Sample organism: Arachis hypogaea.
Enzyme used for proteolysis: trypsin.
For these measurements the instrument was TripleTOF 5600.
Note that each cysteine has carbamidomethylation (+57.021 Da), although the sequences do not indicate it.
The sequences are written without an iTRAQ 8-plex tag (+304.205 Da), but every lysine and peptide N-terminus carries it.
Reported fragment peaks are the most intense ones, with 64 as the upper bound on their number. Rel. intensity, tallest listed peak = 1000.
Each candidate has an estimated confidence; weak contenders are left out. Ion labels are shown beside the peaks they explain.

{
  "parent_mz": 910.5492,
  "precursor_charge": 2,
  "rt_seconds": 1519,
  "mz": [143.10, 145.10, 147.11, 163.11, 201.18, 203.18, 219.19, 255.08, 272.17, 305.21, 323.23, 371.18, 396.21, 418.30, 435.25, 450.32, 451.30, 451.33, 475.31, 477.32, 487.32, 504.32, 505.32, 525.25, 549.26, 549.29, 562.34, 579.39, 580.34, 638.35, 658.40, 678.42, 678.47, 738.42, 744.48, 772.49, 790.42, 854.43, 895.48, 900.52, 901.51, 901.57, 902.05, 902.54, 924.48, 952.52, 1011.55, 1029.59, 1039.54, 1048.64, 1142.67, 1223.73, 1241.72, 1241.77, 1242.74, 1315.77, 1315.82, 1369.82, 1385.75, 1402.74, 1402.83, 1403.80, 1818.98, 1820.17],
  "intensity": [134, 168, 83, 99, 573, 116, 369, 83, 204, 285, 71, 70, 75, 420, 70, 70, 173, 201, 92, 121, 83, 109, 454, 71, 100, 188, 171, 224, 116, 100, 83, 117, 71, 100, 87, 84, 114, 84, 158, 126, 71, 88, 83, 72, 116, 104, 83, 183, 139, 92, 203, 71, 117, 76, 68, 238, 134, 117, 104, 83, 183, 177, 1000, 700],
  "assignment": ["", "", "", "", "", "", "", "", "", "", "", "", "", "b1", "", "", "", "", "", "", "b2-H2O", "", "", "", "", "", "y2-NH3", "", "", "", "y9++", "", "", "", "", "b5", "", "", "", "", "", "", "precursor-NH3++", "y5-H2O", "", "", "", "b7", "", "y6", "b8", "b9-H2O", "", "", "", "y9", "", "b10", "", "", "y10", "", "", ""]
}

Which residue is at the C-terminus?
K (lysine).

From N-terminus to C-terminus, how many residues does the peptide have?
Length: 11 residues.

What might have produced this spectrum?
LSPGIQELVQK
Assignment confidence: 98%

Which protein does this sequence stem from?
phosphoserine phosphatase (Ahy_B10g105265, A0A444X7N1), residues 192 to 202 (not unique: other genes encoding it, 1).